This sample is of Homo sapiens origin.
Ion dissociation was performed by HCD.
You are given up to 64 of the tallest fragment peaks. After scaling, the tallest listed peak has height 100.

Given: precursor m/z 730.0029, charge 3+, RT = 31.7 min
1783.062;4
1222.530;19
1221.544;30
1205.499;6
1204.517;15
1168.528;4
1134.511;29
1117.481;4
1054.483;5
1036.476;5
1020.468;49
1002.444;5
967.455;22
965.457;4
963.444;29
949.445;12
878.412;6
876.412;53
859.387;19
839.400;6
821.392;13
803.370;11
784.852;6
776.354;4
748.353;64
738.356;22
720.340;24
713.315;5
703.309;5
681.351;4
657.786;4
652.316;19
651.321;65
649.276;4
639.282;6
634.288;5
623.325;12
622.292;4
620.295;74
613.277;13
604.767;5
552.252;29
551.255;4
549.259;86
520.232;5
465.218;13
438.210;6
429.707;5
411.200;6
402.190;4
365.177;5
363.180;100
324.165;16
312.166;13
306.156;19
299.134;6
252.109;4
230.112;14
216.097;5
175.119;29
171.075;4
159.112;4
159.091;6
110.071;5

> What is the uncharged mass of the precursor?
Multiplying (m/z − 1.00728) by 3 gives a neutral mass of 2186.987 Da.

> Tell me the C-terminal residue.
R, arginine.

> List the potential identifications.
SVHNNVSTQSNGSQQAWGMR, probability 99%

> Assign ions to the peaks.
110.071	H immonium
159.091	W immonium
159.112	a(2)
175.119	y(1)
216.097	int QS
230.112	int TQ
252.109	int HN
306.156	y(2)
324.165	b(3)
363.180	y(3)
411.200	b(8)-H2O++
438.210	b(4)
465.218	int VHNN
549.259	y(4)
552.252	b(5)
604.767	b(12)-NH3++
613.277	b(12)++
620.295	y(5)
623.325	a(6)
634.288	b(6)-NH3
651.321	b(6)
720.340	b(7)-H2O
738.356	b(7)
748.353	y(6)
784.852	b(15)++
821.392	b(8)-H2O
839.400	b(8)
859.387	y(7)-NH3
876.412	y(7)
949.445	b(9)-H2O
963.444	y(8)
967.455	b(9)
1002.444	y(9)-H2O
1020.468	y(9)
1036.476	b(10)-H2O
1054.483	b(10)
1117.481	y(10)-NH3
1134.511	y(10)
1168.528	b(11)
1204.517	y(11)-NH3
1221.544	y(11)

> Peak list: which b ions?
b3, b4, b5, b6, b7, b8, b9, b10, b11, b12 and b15.

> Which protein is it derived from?
Band 4.1-like protein 5 (EPB41L5, Q9HCM4), residues 393 to 412.

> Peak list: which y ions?
y1, y2, y3, y4, y5, y6, y7, y8, y9, y10 and y11.